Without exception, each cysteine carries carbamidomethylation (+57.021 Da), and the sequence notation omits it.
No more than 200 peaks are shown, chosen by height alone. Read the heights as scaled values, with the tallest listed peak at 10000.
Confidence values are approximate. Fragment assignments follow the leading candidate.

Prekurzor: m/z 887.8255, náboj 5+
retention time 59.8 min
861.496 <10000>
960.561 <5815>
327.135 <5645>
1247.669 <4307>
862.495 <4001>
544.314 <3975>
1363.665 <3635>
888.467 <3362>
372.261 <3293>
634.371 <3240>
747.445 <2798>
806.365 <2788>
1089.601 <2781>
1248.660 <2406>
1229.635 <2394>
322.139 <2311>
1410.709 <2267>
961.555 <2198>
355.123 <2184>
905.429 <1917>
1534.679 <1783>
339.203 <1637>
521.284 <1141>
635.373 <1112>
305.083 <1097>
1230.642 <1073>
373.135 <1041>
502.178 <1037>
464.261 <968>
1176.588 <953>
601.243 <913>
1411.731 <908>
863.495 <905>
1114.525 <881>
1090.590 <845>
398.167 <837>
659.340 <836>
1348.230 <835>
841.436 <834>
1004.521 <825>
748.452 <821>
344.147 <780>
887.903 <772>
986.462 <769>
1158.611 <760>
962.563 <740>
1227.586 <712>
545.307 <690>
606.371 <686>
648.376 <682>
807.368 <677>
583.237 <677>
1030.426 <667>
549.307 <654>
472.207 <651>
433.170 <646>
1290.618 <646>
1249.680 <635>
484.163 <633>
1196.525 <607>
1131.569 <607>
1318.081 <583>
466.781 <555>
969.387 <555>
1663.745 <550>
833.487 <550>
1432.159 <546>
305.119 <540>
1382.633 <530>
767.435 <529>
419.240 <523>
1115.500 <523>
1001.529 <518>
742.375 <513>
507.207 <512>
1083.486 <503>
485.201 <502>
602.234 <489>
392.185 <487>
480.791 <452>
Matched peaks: int. SAY = 322.139; int. YY = 327.135; int. VED = 344.147; int. EDQ-H2O = 355.123; y3 = 372.261; int. EDQ = 373.135; int. YVE = 392.185; b4 = 464.261; int. VEDQ = 472.207; b9 2+ = 480.791; int. SAYY = 485.201; int. EDQE = 502.178; int. YVED = 507.207; b5 = 521.284; y5 = 544.314; b10 2+ = 545.307; a6 = 606.371; b6 = 634.371; b6 M+1 = 635.373; y6 = 659.340; y7-CH4SO = 742.375; b7 = 747.445; b7 M+1 = 748.452; y7 = 806.365; y7 M+1 = 807.368; b8 = 861.496; b8 M+1 = 862.495; b8 M+2 = 863.495; y8 = 905.429; b9 = 960.561; y9 = 1004.521; b10 = 1089.601; b11-H2O = 1158.611; b12 = 1247.669; y12 = 1290.618; y14 = 1534.679
Best candidate: VNIHGILNVESAYYVEDQEVEEEIKDENGDVVM[+15.9949]DGDKPK (prob. 90%)
Mods: oxidation on M33; Theoretical neutral mass: 4434.0697 Da; Error: +4.8 ppm; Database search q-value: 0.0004; Protein's organism: Sordaria macrospora; Measured neutral mass: 4434.091 Da; Stretches of unproven order: V1-H4, S11-A12, Y13-K25, D26-E27, N28-D30, G35-D36, K37-K39

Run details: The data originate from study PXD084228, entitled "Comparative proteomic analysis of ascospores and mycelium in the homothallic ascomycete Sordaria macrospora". Species of origin: Sordaria macrospora. The sample: genotype: wild type; medium: SWG medium. Digestion of the proteins employed trypsin. Spectra were recorded on Q Exactive HF using HCD fragmentation.